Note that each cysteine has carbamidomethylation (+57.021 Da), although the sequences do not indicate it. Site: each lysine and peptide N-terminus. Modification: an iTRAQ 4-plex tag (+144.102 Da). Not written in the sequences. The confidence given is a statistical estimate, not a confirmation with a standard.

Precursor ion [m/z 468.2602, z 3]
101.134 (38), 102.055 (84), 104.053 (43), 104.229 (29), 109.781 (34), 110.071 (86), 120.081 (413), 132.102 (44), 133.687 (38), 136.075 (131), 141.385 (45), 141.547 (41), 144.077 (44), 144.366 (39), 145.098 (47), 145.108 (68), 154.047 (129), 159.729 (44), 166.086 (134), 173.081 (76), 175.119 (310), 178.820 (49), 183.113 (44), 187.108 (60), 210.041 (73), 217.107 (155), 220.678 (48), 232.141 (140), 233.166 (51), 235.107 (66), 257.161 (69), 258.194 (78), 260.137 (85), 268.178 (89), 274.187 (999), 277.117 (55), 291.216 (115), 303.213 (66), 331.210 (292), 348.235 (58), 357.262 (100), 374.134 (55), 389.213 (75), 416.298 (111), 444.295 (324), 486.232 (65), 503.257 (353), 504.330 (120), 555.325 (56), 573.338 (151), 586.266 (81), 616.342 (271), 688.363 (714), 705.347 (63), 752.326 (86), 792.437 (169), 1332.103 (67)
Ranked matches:
#1 SVIEDVINDVR (0.99)
Elemental formula: C57[13C]3H103N16[15N]O21
Precursor error: +0.2 ppm
Share of listed intensity explained: 56%
Bonds covered: 10 of 10
Source protein: Transcription initiation factor IIA subunit 1 (Gtf2a1, Q99PM3)
Organism: Mus musculus
Residues the ladder does not order: none
Labelled peaks:
175.119,y1
274.187,y2
389.213,y3
503.257,y4
616.342,y5
232.141,b1
331.210,b2
444.295,b3
573.338,b4
688.363,b5
257.161,y2-NH3
486.232,y4-NH3
555.325,b4-H2O
303.213,a2
416.298,a3
102.055,immonium E
145.108,intact tag

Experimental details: Species: Mus musculus. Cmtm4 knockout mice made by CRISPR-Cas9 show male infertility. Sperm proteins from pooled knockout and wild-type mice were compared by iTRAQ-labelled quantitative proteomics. Recorded for this sample: material: sperm; itraq mix: Cmtm4 knockout and wild type. Proteolysis: trypsin. Instrument of acquisition: Q Exactive.